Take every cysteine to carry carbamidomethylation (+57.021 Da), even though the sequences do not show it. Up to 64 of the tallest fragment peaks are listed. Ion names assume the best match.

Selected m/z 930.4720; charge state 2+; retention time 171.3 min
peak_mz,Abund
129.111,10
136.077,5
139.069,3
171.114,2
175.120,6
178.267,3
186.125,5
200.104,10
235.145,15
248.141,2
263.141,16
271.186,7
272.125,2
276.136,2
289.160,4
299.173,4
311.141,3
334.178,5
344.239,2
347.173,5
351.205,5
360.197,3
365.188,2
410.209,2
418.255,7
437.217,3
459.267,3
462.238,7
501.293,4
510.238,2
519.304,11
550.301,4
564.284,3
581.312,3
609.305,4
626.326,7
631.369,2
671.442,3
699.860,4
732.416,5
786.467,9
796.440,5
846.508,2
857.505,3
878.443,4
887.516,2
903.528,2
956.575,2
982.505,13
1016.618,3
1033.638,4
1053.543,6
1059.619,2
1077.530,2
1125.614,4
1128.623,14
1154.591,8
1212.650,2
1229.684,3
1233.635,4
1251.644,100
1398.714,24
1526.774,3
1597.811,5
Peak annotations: 1251.644 y11, 1398.714 y12, 263.141 b2, 235.145 a2, 982.505 y8, 200.104 int. AQ, 1154.591 y10, 462.238 b4, 626.326 y11 2+, 1053.543 y9, 175.120 y1, 334.178 b3, 1597.811 y14, 136.077 Imm-Y, 347.173 int. AQF, 796.440 y6, 699.860 y12 2+, 299.173 int. VAQ, 609.305 b5, 1233.635 y11-H2O, 550.301 y4, 878.443 b8, 1526.774 y13, 437.217 y3, 581.312 a5, 171.114 int. VA, 248.141 int. QF-CO, 276.136 int. QF
Proposed sequence: YVAQFPTAGEFVLFDR (confidence 99%)
Molecular formula: C89H126N20O24
Error: +2.2 ppm
Bond coverage: 11 of 15
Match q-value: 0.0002
Order not fixed by the main ion series: Y1-V2, G9-E10, F11-V12, F14-D15

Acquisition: This one is from Rhizobium etli CFN 42. The protease used was trypsin. MS2 spectra: HCD, acquired on LTQ.